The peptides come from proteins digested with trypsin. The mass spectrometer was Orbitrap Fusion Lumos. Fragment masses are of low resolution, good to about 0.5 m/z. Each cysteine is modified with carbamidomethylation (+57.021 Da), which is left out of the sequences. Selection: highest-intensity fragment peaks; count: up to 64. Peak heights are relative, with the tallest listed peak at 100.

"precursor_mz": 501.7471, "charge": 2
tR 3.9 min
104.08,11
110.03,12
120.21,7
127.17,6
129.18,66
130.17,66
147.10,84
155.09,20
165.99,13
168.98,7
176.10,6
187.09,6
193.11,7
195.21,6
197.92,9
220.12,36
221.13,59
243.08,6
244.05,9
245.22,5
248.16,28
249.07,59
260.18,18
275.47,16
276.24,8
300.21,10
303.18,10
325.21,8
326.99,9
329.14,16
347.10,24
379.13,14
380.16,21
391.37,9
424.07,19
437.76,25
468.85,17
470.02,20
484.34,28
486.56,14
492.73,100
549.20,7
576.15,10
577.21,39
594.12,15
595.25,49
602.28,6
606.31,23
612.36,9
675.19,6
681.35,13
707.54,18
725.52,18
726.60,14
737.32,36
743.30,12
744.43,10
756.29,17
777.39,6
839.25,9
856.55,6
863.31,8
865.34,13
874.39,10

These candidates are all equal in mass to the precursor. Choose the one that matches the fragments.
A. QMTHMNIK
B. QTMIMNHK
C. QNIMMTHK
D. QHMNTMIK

Result: D, QHMNTMIK.

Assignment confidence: 0.99
Annotation: {"147.10": "y1", "260.18": "y2", "391.37": "y3", "606.31": "y5", "737.32": "y6", "874.39": "y7", "437.76": "y7^2", "612.36": "b5", "743.30": "b6", "129.18": "y1-18", "243.08": "y2-17", "248.16": "b2-18", "249.07": "b2-17", "379.13": "b3-18", "380.16": "b3-17", "595.25": "b5-17", "839.25": "b7-17", "492.73": "parent-18^2", "104.08": "imm M", "110.03": "imm H"}